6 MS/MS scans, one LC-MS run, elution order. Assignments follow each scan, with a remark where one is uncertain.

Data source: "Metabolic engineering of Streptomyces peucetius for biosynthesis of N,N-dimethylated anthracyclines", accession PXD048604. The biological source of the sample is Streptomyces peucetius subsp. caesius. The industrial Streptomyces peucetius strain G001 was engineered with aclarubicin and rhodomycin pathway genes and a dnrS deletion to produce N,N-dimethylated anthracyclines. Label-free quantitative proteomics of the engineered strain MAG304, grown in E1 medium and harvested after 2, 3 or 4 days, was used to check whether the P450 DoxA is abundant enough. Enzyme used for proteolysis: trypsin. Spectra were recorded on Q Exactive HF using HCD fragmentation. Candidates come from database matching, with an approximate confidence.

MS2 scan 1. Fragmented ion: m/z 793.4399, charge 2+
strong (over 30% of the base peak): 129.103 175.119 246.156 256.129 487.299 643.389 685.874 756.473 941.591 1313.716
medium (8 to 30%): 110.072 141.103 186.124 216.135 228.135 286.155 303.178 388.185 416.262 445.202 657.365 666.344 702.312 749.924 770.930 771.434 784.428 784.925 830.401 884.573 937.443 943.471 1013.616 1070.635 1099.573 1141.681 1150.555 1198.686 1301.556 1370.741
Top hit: no peptide assigned

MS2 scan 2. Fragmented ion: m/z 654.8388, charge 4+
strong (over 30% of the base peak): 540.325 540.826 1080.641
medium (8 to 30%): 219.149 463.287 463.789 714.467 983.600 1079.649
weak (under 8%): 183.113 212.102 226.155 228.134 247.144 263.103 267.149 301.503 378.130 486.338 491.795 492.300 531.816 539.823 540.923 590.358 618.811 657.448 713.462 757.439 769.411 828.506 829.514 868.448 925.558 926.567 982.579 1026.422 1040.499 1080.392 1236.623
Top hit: VFFDDPKAFGQKPVGN(+0.98)GPYKFEK
Probability correct: 0.55
Interpreted peaks: 219.149 is a2+ | 247.144 is b2+ | 618.811 is y11++ | 868.448 is y7+ | 1040.499 is y9+ | 1236.623 is y11+

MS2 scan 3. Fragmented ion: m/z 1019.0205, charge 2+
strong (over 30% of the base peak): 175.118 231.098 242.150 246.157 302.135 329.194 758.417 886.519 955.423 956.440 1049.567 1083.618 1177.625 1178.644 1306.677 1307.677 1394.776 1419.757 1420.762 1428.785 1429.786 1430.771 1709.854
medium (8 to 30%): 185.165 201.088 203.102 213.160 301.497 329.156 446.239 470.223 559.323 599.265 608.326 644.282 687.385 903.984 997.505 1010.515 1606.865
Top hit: TEAESVLEQYKAQLAEAR selected as M+1
Probability correct: 0.99
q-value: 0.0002
Stretches of unproven order: T1-E2, E4-V6, A15-E16
Interpreted peaks: 175.118 is y1+ | 203.102 is a2+ | 231.098 is b2+ | 246.157 is y2+ | 302.135 is b3+ | 446.239 is y4+ | 559.323 is y5+ | 599.265 is b6-H2O+ | 687.385 is y6+ | 758.417 is y7+ | 886.519 is y8+ | 1049.567 is y9+ | 1177.625 is y10+ | 1306.677 is y11+ | 1307.677 is y11+ isotope | 1419.757 is y12+ | 1420.762 is y12+ isotope

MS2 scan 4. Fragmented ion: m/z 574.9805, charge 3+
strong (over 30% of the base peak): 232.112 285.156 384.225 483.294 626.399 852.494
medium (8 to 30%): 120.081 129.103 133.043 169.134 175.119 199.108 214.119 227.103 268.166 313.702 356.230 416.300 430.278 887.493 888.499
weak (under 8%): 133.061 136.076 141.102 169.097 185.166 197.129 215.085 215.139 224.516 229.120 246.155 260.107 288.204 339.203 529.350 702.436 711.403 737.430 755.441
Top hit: (+57.02)-VGAVVLDC(+57.02)PEPVALAR
Probability correct: 0.75
Interpreted peaks: 129.103 is a1+ | 133.043 is immonium C(cam) | 169.134 is internal-PV-CO | 175.119 is y1+ | 197.129 is internal-PV | 199.108 is internal-PE-CO | 214.119 is b2+ | 227.103 is internal-PE | 229.120 is internal-LD | 246.155 is y2+ | 268.166 is internal-PVA | 285.156 is b3+ | 313.702 is y6++ | 356.230 is a4+ | 384.225 is b4+ | 430.278 is y4+ | 483.294 is b5+ | 529.350 is y5+ | 626.399 is y6+ | 711.403 is b7+ | 737.430 is y7-H2O+ | 755.441 is y7+ | 852.494 is y8+

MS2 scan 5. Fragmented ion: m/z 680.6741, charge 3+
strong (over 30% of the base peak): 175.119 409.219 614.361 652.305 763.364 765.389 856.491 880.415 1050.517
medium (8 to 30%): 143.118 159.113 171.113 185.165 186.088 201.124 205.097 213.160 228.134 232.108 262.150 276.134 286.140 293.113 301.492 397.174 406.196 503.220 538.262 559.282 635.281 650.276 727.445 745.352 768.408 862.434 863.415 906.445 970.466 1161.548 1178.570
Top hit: (+57.02)-DGKYEIVQGLDINEFSR
Probability correct: 0.55
Alternatives: DGK(+57.02)YEIVQGLDINEFSR [0.15]
Interpreted peaks, taking the likeliest candidate: 143.118 is internal-GL-CO | 171.113 is internal-GL | 175.119 is y1+ | 185.165 is internal-IV-CO | 186.088 is internal-QG | 213.160 is internal-IV | 228.134 is internal-VQ | 262.150 is y2+ | 286.140 is internal-GLD | 293.113 is internal-YE | 406.196 is internal-YEI | 409.219 is y3+ | 503.220 is b4-H2O+ | 538.262 is y4+ | 635.281 is y5-NH3+ | 650.276 is b5+ | 652.305 is y5+ | 745.352 is b6-H2O+ | 763.364 is b6+ | 765.389 is y6+ | 862.434 is b7+ | 880.415 is y7+ | 1050.517 is y9+ | 1161.548 is y10-NH3+ | 1178.570 is y10+

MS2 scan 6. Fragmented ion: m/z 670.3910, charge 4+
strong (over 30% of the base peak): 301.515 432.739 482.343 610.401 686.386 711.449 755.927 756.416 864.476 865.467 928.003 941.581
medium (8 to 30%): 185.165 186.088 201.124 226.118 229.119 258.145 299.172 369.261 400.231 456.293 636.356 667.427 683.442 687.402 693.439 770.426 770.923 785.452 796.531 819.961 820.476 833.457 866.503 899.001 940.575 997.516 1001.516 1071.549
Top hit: RLVLQTITDKGIVH(+57.02)TLFTEIAPR
Probability correct: 0.30
Alternatives: RLVLQTITDK(+57.02)GIVHTLFTEIAPR [0.05]
Interpreted peaks, taking the likeliest candidate: 369.261 is b3+ | 456.293 is y4+ | 482.343 is b4+ | 610.401 is b5+ | 686.386 is y6+ | 693.439 is b6-H2O+ | 711.449 is b6+ | 755.927 is y13++ | 819.961 is y14++ | 833.457 is y7+ | 928.003 is y16++